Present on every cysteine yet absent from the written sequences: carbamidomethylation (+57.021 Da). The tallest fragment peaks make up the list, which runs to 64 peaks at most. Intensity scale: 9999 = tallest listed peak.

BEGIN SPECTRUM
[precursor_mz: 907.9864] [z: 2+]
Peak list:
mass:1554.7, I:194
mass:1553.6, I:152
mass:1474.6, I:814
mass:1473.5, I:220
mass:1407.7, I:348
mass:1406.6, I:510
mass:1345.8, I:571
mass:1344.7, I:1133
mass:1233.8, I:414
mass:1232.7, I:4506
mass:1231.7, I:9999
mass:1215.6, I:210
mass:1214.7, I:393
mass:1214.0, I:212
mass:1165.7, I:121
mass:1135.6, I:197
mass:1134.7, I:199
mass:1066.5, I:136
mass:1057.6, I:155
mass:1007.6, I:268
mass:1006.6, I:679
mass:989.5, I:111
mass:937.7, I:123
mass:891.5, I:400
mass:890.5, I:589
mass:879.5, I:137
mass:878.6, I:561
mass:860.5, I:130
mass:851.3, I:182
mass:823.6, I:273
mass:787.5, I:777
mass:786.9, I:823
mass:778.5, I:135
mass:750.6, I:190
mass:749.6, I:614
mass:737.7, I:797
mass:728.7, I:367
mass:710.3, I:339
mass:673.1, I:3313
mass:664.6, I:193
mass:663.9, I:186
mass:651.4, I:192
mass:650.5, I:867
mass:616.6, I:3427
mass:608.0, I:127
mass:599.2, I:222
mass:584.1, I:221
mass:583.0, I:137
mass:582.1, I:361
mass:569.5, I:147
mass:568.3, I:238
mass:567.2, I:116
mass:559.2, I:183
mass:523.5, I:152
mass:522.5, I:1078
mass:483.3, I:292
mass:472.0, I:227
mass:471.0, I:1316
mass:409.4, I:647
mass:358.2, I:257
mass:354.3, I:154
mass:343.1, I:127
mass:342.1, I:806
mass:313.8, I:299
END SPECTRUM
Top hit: [+42.0106]-AEVELPQQEVKLFSR [0.99]
Elemental formula: C81H131N21O26
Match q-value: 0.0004
Protein: Small ribosomal subunit protein uS7c (LOC_Os11g29190, Q2R4A1)
Residues: 2-16
Taxon: Oryza sativa
Measured neutral mass: 1813.958 Da
Order not fixed by the main ion series: A1-E2, P6-Q7, F13-R15
Ion assignments: 342.1 -> b_3; 409.4 -> y_3; 471.0 -> b_4; 472.0 -> b_4 M+1; 522.5 -> y_4; 523.5 -> y_4 M+1; 616.6 -> y_10 2+; 650.5 -> y_5; 651.4 -> y_5 M+1; 673.1 -> y_11 2+; 737.7 -> y_12 2+; 749.6 -> y_6; 750.6 -> y_6 M+1; 786.9 -> y_13 2+; 878.6 -> y_7; 879.5 -> y_7 M+1; 1006.6 -> y_8; 1007.6 -> y_8 M+1; 1214.7 -> y_10-NH3; 1215.6 -> y_10-NH3 M+1; 1231.7 -> y_10; 1232.7 -> y_10 M+1; 1344.7 -> y_11; 1345.8 -> y_11 M+1; 1406.6 -> b_12; 1407.7 -> b_12 M+1

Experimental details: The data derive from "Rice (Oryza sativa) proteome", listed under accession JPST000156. Material from Oryza sativa was analysed. Sample conditions: material: undifferentiated cultured cells; extract: tryptic digest. Protease: trypsin. Acquired on LTQ Orbitrap. MS2 resolution: low (0.5 m/z tolerance).